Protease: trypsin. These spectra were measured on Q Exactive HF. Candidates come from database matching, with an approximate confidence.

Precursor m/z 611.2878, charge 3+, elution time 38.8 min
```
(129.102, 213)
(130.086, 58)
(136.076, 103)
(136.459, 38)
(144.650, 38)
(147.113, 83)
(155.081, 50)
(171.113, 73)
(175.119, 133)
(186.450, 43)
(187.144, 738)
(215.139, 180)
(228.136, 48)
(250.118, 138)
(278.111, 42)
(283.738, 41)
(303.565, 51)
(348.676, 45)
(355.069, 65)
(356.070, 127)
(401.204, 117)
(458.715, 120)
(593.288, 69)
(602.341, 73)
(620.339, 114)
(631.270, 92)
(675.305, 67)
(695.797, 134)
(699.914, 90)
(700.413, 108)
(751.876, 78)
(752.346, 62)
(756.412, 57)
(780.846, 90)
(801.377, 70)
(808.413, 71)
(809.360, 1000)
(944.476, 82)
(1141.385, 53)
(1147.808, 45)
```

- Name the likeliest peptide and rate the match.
  TLGGLETEDDYSYRGR (confidence 99%)

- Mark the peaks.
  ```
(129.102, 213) [none]
(130.086, 58) [none]
(136.076, 103) [immonium Y]
(136.459, 38) [none]
(144.650, 38) [none]
(147.113, 83) [none]
(155.081, 50) [none]
(171.113, 73) [int(LG)]
(175.119, 133) [y1]
(186.450, 43) [none]
(187.144, 738) [a2]
(215.139, 180) [b2]
(228.136, 48) [int(LGG)]
(250.118, 138) [none]
(278.111, 42) [none]
(283.738, 41) [none]
(303.565, 51) [none]
(348.676, 45) [none]
(355.069, 65) [none]
(356.070, 127) [none]
(401.204, 117) [y6^2+]
(458.715, 120) [y7^2+]
(593.288, 69) [none]
(602.341, 73) [none]
(620.339, 114) [none]
(631.270, 92) [y10^2+]
(675.305, 67) [none]
(695.797, 134) [y11^2+]
(699.914, 90) [none]
(700.413, 108) [none]
(751.876, 78) [none]
(752.346, 62) [y12^2+]
(756.412, 57) [none]
(780.846, 90) [y13^2+]
(801.377, 70) [none]
(808.413, 71) [none]
(809.360, 1000) [y14^2+]
(944.476, 82) [none]
(1141.385, 53) [none]
(1147.808, 45) [none]
```

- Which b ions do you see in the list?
  b2.